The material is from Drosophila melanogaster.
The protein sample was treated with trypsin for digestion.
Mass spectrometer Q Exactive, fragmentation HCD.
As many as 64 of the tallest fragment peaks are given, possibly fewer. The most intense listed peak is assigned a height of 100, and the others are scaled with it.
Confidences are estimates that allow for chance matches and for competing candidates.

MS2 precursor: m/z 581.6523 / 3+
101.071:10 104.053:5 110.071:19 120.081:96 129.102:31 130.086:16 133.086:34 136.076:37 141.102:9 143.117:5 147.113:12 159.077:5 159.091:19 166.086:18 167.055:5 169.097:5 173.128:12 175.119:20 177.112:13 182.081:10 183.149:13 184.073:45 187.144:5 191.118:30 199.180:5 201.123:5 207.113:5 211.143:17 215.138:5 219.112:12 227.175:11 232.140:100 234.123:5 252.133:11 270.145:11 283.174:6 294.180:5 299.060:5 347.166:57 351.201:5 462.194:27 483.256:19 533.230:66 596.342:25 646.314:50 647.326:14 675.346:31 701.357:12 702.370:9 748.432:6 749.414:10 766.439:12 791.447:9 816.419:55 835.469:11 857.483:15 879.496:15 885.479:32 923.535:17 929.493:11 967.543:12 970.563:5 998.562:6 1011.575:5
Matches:
1) FAPATVNLLGLLADN[+0.9840]GR (99%)
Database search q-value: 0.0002 | Neutral mass: 1741.935 Da
Fragment ions:
120.081: imm. F
141.102: int(AP-CO)
169.097: int(AP)
173.128: int(TV-CO)
175.119: y1
191.118: a2
199.180: int(LL-CO)
201.123: int(TV)
219.112: b2
227.175: int(LL)
232.140: y2
252.133: int(PAT-H2O)
270.145: int(PAT)
347.166: y3
462.194: y4
483.256: int(PATVN)
533.230: y5
596.342: int(PATVNL)
646.314: y6
701.357: b7
816.419: y8